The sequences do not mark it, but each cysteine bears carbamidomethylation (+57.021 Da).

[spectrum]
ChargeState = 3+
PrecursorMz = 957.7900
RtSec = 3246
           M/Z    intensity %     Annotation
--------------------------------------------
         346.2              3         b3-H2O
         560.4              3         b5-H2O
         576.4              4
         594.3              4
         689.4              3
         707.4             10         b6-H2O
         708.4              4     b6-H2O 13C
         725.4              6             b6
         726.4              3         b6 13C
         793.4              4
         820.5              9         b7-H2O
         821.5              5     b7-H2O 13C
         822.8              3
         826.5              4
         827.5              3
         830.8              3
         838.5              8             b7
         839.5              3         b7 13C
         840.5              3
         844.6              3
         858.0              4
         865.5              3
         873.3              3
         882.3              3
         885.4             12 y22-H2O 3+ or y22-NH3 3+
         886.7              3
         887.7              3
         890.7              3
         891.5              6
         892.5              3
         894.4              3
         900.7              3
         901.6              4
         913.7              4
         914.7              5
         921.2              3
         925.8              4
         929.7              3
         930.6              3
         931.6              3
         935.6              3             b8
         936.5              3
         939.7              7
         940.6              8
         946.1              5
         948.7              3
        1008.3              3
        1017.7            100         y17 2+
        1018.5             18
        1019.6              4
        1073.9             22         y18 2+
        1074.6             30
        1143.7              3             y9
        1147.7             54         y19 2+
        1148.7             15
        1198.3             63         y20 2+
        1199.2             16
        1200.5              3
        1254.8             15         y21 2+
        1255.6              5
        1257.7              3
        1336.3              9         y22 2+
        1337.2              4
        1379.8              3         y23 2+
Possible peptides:
#1 ISYLTFLPSADEIYDCKVEHWGLD (fairly high)
Modifications: only the fixed ones | Chemical formula: C132H191N29O41S | Error: +0.3 ppm | Explained intensity: 60% | Measured neutral mass: 2870.348 Da | Cleavage: one end was not made by the enzyme

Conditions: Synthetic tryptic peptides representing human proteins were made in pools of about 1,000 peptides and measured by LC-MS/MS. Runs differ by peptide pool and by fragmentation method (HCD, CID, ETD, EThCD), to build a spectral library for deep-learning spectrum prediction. Experimental condition: run type: standard; material: synthetic tryptic peptide pool. Peptides were fragmented with CID and the spectra were recorded on Orbitrap Fusion ETD. Fragment masses are of low resolution, good to about 0.5 m/z. The peptides are synthetic standards.